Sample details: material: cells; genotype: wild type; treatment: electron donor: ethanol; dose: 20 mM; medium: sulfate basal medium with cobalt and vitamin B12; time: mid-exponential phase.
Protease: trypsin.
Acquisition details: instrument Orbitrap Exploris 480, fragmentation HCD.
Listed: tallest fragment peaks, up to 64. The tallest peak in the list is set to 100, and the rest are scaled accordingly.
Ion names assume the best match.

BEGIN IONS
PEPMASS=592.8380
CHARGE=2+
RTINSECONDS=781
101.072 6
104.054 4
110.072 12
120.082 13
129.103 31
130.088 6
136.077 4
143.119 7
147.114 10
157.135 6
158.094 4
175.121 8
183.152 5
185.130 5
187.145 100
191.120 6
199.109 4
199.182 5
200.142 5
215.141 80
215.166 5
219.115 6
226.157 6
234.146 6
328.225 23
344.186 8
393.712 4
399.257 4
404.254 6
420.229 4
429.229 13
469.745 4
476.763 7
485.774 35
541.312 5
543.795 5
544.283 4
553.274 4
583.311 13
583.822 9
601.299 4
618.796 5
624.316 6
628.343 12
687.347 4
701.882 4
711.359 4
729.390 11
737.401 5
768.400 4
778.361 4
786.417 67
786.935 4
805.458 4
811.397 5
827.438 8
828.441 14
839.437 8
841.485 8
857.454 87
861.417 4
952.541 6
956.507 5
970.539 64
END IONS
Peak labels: H immonium 110.072, y1-H2O 129.103, y1-NH3 130.088, y1 147.114, int LA-CO 157.135, int LA 185.130, a2 187.145, b2 215.141, y2 234.146, b3 328.225, y8(2+) 393.712, b4 399.257, y4 404.254, y9-H2O(2+) 420.229, y9(2+) 429.229, y10-H2O(2+) 476.763, y10(2+) 485.774, y5 541.312, y6 628.343, y7 729.390, y8-H2O 768.400, y8 786.417, y9-H2O 839.437, y9 857.454, y10 970.539
Ranked matches:
1) TLLAGTSHGLSK, probability 99%
Formula: C51H89N15O17
Matched intensity: 73%
Order taken from the database: T1-L2, G9-L10